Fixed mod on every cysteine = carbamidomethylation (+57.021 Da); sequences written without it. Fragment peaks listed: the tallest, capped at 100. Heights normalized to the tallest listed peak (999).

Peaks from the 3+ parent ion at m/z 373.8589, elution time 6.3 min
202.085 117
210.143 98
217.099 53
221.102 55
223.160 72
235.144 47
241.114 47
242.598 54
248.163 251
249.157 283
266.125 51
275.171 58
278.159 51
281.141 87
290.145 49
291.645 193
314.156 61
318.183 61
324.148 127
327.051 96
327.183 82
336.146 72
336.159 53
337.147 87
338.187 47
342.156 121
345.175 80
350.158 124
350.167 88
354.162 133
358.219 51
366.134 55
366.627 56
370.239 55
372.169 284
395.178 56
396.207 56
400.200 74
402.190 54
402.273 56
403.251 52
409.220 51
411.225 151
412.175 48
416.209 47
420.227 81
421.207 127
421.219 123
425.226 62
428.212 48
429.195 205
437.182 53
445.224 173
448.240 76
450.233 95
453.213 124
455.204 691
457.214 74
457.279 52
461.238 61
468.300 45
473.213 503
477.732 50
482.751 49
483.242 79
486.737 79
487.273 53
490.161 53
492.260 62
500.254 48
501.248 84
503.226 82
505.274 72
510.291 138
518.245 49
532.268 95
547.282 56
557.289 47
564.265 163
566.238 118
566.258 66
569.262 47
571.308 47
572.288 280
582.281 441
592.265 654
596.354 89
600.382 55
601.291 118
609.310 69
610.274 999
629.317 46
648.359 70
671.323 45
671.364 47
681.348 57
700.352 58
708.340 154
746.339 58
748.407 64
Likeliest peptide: HSFTHVYTK
Confidence: 98%
Runners-up: none found
PTMs: none
Monoisotopic mass: 1118.5509 Da
Precursor error: +3.5 ppm
Matched intensity: 43%
Order not fixed by the main ion series: H1-S2, T8-K9
Assigned peaks:
248.163	y2
411.225	y3
510.291	y4
748.407	y6
448.240	y7++
372.169	b3
473.213	b4
610.274	b5
482.751	y8-H2O++
483.242	y8-NH3++
354.162	b3-H2O
455.204	b4-H2O
592.265	b5-H2O
445.224	a4
582.281	a5
336.159	int. SFT
400.200	int. HVY
501.248	int. THVY

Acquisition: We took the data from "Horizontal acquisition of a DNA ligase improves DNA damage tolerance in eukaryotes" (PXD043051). Source species: Adineta vaga. Recorded for this sample: material: whole animal soluble protein extract. For digestion, trypsin was used. Analysis was carried out on timsTOF Pro.